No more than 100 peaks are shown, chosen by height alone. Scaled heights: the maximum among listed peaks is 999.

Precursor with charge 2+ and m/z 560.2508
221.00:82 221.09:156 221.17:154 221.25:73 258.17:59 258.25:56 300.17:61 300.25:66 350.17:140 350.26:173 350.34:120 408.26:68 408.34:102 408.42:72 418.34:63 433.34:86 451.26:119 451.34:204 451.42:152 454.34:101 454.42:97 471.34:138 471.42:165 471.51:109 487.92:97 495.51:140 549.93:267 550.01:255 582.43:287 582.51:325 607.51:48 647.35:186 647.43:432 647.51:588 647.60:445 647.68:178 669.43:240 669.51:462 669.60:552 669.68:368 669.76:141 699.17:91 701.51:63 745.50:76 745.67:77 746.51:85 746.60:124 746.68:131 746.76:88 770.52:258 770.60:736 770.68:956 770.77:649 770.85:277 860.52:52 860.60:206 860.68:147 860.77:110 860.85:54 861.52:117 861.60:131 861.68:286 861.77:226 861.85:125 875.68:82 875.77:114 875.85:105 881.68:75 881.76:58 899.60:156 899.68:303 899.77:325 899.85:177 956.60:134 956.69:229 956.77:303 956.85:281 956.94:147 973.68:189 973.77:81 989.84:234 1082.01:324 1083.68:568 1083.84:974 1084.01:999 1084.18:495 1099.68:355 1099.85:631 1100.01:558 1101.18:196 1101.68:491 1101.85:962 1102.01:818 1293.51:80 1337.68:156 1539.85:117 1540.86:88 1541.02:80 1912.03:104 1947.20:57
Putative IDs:
1. YGETSSSFNK - strong
PTMs: none | Formula: C48H70N12O19 | Calculated mass: 1118.4880 Da | Precursor mass error: -0.9 ppm | Bonds covered: 8 of 9 | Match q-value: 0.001 | Observed mass: 1118.487 Da | Order not shown by the fragments: F8-N9
Peak annotations: 408.34 -> y3; 495.51 -> y4; 582.51 -> y5; 669.60 -> y6; 770.68 -> y7; 899.77 -> y8; 956.77 -> y9; 221.17 -> b2; 350.26 -> b3; 451.34 -> b4; 973.68 -> b9; 881.68 -> y8-H2O; 433.34 -> b4-H2O; 607.51 -> b6-H2O

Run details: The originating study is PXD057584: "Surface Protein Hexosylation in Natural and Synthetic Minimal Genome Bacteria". The study covers Mycoplasmoides genitalium G37 and Mycoplasma mycoides subsp. capri str. GM12. Stationary-phase cells grown in SP4 with maltose, PBS-washed, osmotically lysed, membranes pelleted at 36,000 x g; Rapigest, reduction/alkylation, trypsin/Lys-C digest, C18 cleanup; nanoLC C18 on Orbitrap Velos Pro, top-18 CID DDA. Sample conditions: strain: JCVI-Syn3A; material: membrane-enriched cell fraction; genotype: synthetic minimal genome; medium: SP4 medium with 3 mg/mL maltose; time: stationary phase; extract: trypsin/Lys-C digest, C18 cleanup. Proteins were subjected to digestion with trypsin. The instrument in this experiment was LTQ Orbitrap Velos Pro. Fragment tolerance: 0.5 m/z.